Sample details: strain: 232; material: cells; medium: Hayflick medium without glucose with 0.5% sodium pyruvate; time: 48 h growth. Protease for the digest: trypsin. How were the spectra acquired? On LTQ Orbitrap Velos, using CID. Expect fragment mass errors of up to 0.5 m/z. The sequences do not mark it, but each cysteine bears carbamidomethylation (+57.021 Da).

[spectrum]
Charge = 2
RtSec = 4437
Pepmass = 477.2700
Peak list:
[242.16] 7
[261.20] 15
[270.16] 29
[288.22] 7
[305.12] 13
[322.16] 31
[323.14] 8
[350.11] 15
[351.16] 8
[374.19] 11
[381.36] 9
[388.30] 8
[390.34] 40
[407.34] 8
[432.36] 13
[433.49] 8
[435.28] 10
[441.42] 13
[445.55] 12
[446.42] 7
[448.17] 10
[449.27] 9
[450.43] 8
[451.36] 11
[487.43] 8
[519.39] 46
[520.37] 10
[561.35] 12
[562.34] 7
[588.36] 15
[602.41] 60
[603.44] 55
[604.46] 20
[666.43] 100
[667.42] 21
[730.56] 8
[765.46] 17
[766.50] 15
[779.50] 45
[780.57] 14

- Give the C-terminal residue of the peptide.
  Lysine, K.

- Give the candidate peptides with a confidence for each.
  {"SSLFSALTK": "99%"}

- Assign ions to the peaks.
  270.16 [b3-H2O], 288.22 [b3], 390.34 [y7 2+], 407.34 [a4], 432.36 [y4], 435.28 [b4], 519.39 [y5], 520.37 [y5 isotope], 666.43 [y6], 667.42 [y6 isotope], 779.50 [y7], 780.57 [y7 isotope]

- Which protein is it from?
  Ribosome-binding ATPase YchF (gtp1, Q600Z9, Mesomycoplasma hyopneumoniae), residues 16 to 24.